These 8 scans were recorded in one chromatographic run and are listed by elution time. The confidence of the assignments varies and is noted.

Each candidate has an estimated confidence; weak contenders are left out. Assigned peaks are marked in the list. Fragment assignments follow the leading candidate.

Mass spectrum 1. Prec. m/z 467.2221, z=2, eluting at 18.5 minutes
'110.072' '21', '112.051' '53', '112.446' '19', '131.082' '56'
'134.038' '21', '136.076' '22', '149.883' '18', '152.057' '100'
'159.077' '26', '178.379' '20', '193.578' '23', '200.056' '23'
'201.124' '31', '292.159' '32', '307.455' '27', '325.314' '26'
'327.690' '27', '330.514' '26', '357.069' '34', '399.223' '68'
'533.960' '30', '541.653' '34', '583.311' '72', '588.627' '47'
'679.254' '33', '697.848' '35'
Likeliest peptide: unknown
Neutral mass: 932.430 Da

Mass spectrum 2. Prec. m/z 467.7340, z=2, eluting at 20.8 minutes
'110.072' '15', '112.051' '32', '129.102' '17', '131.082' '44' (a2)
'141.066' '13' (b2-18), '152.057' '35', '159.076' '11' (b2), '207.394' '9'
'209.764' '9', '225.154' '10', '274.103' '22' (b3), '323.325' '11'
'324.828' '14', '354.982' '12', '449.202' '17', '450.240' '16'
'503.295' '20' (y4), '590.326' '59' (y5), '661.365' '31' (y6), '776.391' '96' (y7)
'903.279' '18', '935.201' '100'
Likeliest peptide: SADASQRSL
How sure: probable
Mods: none
Backbone bonds with an ion: 4 of 8
Neutral mass: 933.453 Da
Order taken from the database: S1-A2, Q6-L9

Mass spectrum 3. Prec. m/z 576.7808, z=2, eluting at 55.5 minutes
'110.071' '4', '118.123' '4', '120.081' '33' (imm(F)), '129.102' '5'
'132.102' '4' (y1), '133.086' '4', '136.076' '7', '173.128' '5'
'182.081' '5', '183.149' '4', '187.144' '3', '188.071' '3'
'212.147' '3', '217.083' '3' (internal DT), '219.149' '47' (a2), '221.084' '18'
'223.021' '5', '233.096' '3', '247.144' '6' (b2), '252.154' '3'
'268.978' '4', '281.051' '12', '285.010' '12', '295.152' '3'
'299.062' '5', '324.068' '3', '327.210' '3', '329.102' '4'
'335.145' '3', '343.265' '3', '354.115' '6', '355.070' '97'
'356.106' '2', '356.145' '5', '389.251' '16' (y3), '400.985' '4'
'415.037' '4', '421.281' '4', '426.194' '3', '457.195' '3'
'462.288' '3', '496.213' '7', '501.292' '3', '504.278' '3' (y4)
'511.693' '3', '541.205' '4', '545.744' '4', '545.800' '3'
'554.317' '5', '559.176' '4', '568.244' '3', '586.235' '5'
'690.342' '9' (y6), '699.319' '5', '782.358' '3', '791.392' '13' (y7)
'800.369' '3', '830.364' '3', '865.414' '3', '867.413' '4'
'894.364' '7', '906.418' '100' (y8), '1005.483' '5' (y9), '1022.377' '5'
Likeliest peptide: FVDTDADTRL
How sure: secure
Mods: none
Backbone bonds with an ion: 7 of 9
Neutral mass: 1151.547 Da
Order taken from the database: D5-A6, T8-R9

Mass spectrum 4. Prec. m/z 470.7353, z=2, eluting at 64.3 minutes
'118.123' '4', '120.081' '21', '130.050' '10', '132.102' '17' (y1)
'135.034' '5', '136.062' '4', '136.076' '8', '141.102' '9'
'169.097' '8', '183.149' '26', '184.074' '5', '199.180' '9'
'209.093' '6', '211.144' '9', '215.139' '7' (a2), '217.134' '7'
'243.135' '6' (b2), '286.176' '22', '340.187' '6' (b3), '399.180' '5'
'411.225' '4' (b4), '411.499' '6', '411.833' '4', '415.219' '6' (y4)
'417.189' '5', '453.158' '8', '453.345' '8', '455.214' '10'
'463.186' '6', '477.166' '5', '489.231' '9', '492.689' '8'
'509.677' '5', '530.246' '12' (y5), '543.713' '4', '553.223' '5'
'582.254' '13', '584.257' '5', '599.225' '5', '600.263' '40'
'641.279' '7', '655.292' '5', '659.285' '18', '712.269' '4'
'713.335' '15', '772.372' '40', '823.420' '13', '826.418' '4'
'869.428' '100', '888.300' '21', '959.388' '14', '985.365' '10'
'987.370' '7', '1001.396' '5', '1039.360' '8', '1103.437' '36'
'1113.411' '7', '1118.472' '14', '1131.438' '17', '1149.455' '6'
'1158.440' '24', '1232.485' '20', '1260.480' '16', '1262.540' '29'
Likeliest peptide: ELPADPDAL
How sure: favoured
Neutral mass: 939.456 Da

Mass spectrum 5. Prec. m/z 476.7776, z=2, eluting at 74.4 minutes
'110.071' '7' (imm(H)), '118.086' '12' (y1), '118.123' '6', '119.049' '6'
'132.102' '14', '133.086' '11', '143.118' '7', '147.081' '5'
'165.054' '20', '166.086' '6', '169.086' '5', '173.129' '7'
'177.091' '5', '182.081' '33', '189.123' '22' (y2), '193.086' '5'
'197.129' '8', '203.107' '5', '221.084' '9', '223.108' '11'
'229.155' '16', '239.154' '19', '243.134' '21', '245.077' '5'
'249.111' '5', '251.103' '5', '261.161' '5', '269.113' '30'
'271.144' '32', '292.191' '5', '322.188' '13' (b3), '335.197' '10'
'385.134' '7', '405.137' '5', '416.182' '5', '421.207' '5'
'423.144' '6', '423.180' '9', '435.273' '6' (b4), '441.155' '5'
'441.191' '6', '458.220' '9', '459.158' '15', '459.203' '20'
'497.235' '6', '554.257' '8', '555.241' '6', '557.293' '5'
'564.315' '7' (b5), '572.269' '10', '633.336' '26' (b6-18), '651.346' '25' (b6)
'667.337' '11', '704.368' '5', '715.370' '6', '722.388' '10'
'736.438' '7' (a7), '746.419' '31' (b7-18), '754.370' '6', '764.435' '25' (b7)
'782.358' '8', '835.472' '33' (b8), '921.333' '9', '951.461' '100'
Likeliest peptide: LAHLESLAV
How sure: probable
Mods: none
Backbone bonds with an ion: 6 of 8
Neutral mass: 951.541 Da
Order taken from the database: L1-H3

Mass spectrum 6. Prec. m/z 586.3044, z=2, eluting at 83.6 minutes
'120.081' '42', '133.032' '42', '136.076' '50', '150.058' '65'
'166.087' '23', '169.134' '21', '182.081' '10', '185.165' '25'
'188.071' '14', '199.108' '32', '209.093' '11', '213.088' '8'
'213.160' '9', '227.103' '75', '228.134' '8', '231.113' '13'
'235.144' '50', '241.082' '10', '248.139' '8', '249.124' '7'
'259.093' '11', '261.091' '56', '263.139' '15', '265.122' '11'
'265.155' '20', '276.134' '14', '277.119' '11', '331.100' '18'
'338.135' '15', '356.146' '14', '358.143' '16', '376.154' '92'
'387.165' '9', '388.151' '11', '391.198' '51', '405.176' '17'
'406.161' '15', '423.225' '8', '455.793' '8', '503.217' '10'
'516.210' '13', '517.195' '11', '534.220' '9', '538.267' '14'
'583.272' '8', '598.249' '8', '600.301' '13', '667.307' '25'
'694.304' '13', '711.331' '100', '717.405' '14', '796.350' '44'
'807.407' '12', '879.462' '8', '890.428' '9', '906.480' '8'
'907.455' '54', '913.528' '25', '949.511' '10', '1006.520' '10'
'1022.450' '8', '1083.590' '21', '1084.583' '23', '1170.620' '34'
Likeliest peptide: not identified
Neutral mass: 1170.594 Da
A peptide near this m/z would explain some peaks: YVQFEEPEM [z=2] - 150.058 [y1], 263.139 [b2], 376.154 [y3], 391.198 [b3], 538.267 [b4], 667.307 [b5], 796.350 [b6], 1022.450 [b8]

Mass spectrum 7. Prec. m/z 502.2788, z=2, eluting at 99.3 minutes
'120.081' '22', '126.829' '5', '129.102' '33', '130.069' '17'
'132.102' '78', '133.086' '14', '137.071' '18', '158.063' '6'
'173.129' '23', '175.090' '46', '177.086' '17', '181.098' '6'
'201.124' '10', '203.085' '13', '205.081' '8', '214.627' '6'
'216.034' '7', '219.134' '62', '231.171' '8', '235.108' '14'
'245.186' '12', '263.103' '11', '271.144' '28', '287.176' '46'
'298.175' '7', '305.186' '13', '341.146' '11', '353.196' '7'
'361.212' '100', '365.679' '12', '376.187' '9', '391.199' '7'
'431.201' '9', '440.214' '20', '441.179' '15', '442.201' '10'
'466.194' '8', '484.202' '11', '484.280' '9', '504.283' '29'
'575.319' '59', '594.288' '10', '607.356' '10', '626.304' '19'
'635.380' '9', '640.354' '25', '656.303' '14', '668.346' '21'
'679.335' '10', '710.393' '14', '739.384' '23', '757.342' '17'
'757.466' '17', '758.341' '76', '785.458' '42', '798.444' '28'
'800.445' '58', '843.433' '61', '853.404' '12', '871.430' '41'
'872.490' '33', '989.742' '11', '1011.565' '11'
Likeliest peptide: unassigned
Neutral mass: 1002.543 Da

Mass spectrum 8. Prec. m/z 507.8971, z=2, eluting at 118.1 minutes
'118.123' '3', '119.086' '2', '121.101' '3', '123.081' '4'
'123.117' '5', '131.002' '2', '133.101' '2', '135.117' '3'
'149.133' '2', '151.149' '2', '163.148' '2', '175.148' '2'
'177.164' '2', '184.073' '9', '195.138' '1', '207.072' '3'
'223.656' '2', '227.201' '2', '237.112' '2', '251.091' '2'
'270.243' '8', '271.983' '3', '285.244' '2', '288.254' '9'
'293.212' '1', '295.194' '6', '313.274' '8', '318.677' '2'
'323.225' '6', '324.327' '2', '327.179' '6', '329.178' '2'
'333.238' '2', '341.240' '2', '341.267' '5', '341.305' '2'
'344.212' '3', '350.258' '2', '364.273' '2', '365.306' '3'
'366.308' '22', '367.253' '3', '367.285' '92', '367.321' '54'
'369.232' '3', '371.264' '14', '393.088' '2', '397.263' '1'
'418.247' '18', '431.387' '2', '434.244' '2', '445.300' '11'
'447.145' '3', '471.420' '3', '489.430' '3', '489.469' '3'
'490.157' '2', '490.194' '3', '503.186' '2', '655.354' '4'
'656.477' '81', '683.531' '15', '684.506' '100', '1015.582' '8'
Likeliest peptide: unassigned
Neutral mass: 1013.780 Da

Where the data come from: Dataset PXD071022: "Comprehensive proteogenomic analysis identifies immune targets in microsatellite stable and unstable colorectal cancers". This one is from Homo sapiens. Recorded for this sample: material: primary tumor tissue (rectum); clinical group: rectum adenocarcinoma; extract: HLA class I peptides (W6/32 immunoprecipitation). Proteolytic digestion was not part of the sample preparation. Note that the instrument was Orbitrap Ascend.